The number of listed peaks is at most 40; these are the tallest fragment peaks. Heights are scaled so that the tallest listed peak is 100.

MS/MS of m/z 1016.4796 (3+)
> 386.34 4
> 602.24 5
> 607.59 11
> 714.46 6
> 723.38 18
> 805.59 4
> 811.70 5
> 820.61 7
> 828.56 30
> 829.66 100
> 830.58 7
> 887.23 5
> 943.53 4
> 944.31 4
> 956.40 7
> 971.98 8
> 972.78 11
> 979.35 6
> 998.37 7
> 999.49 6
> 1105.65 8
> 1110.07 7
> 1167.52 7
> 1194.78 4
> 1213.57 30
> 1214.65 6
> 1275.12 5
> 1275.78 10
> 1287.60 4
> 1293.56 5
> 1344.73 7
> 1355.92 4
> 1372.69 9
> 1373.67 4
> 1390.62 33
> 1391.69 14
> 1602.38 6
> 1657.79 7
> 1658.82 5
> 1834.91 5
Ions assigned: 602.24 (y4+), 828.56 (y6+), 1213.57 (y9+), 607.59 (y9++), 1344.73 (y10+), 723.38 (y11++), 1657.79 (y13+), 829.66 (y13++), 887.23 (y14++), 943.53 (y15++), 971.98 (y16++), 1110.07 (y18++), 1167.52 (y19++), 1105.65 (b9+), 1275.78 (b11+), 1390.62 (b12+), 1834.91 (b16+), 1355.92 (b23++), 820.61 (y13-H2O++), 1372.69 (b12-H2O+), 1373.67 (b12-H2O+ isotope), 1391.69 (b12+ isotope), 1658.82 (y13+ isotope)
Proposed peptides:
1. LSQEQKDYLGIDPDTMPC(cam)KPETYRY [99%]
Chemical formula: C133H203N33O45S2
Monoisotopic mass: 3046.4052 Da
Precursor mass error: +3.9 ppm
Explained intensity: 78%
Observed mass: 3046.417 Da
Order not shown by the fragments: L1-K6, Y8-L9, P13-D14, P17-K19, P20-E21, T22-Y23, R24-Y25

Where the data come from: The study examines how salt (NaCl) concentration in the growth medium affects squalene metabolism in the thraustochytrid Thraustochytrium sp. ATCC 26185. Cells grown at 0 and 5 g/L NaCl were harvested at the point of highest specific squalene productivity and compared by fractionated proteomics. Cells harvested by centrifugation; 100 µg total protein digested per sample; peptides separated into eight fractions, each analysed by LC-MS/MS on LTQ Orbitrap Elite. The sample: organism: Thraustochytrium sp; strain: ATCC 26185; material: cells; treatment: NaCl 0 g/L. Proteins were proteolysed with trypsin. Fragmentation was done with CID. Fragment m/z values are accurate only to about 0.5.